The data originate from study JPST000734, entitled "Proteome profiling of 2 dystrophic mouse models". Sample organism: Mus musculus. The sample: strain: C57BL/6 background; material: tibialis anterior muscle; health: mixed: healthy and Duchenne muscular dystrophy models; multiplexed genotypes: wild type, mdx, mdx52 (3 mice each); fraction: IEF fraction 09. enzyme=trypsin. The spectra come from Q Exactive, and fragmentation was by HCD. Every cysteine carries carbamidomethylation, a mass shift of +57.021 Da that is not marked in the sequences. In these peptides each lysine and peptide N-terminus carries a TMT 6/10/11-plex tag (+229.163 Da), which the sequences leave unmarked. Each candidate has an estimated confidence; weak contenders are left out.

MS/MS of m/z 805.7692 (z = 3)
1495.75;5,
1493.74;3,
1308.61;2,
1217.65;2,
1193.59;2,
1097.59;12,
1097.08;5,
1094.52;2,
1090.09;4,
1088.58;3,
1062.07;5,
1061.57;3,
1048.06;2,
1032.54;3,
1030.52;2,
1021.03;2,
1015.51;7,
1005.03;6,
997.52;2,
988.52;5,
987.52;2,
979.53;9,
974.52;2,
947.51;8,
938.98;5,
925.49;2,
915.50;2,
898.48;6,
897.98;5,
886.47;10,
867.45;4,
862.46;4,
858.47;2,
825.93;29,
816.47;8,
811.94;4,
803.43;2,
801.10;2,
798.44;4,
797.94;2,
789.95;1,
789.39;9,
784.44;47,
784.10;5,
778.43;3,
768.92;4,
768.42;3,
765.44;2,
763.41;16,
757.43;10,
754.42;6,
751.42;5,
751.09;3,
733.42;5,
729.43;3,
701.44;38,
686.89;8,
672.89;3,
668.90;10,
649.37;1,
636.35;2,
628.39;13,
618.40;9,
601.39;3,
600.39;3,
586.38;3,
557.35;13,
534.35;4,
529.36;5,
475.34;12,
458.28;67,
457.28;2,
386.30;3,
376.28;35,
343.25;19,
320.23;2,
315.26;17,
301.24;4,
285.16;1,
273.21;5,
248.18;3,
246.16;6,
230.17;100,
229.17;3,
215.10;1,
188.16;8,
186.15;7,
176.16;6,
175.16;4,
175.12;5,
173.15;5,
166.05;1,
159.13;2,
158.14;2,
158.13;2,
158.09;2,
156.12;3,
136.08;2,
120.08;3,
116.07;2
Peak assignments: 376.28 = y1 | 475.34 = y2 | 618.40 = y3 | 765.44 = y4 | 343.25 = b1 | 458.28 = b2 | 557.35 = b3 | 628.39 = b4 | 757.43 = b5 | 886.47 = b6 | 1015.51 = b7 | 686.89 = b8++ | 768.42 = b9++ | 825.93 = b10++ | 600.39 = y3-H2O | 701.44 = y4-CH4SO | 816.47 = y5-CH4SO | 862.46 = y5-H2O | 979.53 = y6-CH4SO | 315.26 = a1 | 529.36 = a3 | 729.43 = a5 | 987.52 = a7 | 784.44 = p-CH4SO+++ | 636.35 = int. KYD | 136.08 = immonium Y | 230.17 = tag ion | 768.92 = b9++ isotope
Putative peptide: IDVAEEEKYDM(+15.99)E(+14.02)VK (90%)
Formula: C98[13C]12H178N19[15N]3O35S
Theoretical neutral mass: 2414.2859 Da
Mass error: -0.1 ppm
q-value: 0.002
Protein's organism: Mus musculus
Observed mass: 2414.286 Da